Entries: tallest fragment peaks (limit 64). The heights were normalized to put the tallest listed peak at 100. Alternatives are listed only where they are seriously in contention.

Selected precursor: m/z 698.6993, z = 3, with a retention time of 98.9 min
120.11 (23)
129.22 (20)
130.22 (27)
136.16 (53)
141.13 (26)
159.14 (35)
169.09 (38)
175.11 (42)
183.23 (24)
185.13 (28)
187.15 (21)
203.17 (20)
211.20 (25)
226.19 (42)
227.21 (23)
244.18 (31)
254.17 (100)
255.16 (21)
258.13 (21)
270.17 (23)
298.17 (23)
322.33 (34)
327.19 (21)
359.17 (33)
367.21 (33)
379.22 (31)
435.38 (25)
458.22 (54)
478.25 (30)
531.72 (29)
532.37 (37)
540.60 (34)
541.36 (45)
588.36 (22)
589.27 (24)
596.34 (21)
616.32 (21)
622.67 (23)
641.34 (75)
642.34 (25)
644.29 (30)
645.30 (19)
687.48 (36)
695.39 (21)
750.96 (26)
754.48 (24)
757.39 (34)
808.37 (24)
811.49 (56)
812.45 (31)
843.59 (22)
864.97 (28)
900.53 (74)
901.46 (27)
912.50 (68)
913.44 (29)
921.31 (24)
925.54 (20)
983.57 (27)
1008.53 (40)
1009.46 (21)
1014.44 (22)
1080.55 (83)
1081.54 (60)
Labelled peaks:
m/z 1080.55: y(10)
m/z 641.34: y(5)
m/z 912.50: y(8)
m/z 1081.54: y(10) 13C
m/z 811.49: y(7)
m/z 136.16: immonium Y
m/z 175.11: y(1)
m/z 159.14: immonium W
m/z 540.60: y(10)^2+
m/z 322.33: y(2)
m/z 379.22: y(3)
m/z 812.45: y(7) 13C
m/z 478.25: y(4)
m/z 913.44: y(8) 13C
m/z 983.57: y(9)
m/z 754.48: y(6)
m/z 120.11: immonium F
m/z 1014.44: b(9)
m/z 588.36: y(11)-18^2+ or a(6)
m/z 327.19: a(4)
m/z 258.13: b(3)
m/z 616.32: b(6)
ID: SGIPNM(+15.99)VWLPATGIYVGFR
Estimated probability: 0.99
Next best: none close
Chemical formula: C98H148N24O25S
Precursor mass error: -0.4 ppm
Intensity explained: 40%
Cleavages seen: 12 of 18
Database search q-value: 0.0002
Protein: Uncharacterized protein (SPN3US_0039, G5DED2)
Observed mass: 2093.076 Da

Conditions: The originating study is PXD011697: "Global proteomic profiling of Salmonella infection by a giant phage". Taxon: Salmonella phage SPN3US. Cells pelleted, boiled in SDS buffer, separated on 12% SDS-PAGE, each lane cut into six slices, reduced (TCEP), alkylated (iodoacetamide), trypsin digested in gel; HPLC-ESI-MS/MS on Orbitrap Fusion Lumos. Experimental condition: material: cells; medium: M9CA medium with glucose. Protease for the digest: trypsin. The mass spectrometer was Orbitrap Fusion Lumos. Fragments were measured at unit resolution, so match them within 0.5 m/z.